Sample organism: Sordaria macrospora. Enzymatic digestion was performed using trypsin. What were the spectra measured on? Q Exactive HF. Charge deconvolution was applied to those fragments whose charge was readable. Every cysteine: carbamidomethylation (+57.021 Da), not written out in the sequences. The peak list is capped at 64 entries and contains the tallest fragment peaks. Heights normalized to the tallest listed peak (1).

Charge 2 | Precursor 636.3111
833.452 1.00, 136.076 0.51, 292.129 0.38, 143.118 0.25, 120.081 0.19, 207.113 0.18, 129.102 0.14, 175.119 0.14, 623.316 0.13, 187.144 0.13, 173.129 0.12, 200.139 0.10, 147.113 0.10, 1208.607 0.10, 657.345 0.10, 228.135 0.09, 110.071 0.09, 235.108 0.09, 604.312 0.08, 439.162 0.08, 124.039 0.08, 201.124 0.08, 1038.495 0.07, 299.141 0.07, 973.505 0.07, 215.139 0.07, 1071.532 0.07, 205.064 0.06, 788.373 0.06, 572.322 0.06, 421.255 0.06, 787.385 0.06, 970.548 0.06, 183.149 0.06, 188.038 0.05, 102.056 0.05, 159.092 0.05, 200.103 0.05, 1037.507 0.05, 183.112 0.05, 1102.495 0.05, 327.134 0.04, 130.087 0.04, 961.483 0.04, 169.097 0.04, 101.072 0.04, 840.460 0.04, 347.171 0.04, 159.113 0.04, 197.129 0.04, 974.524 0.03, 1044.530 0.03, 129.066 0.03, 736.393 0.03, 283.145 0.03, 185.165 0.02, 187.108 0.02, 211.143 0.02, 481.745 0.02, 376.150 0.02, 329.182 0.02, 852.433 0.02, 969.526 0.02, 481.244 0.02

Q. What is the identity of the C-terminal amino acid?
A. Arginine, R.

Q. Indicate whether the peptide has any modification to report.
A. Yes, as follows: oxidation on M4.

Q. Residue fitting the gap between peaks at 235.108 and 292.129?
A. The difference is 57.021, which corresponds to glycine (G), residue mass 57.021.

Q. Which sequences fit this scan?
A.
1. YAGM(ox)PISDVFR (99%)

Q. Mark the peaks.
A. 833.452 = y7+; 136.076 = Imm-Y; 292.129 = b3+; 120.081 = Imm-F; 207.113 = a2+; 175.119 = y1+; 623.316 = y5+; 173.129 = int. IS-CO; 235.108 = b2+; 604.312 = precursor-CH4SO++; 439.162 = b4+; 201.124 = int. IS; 973.505 = y9-CH4SO+; 205.064 = int. GM(ox); 421.255 = y3+; 183.149 = int. PI-CO; 1037.507 = y9+; 183.112 = int. IS-H2O; 101.072 = int. AG-CO; 129.066 = int. AG; 736.393 = y6+; 211.143 = int. PI; 481.745 = y8-H2O++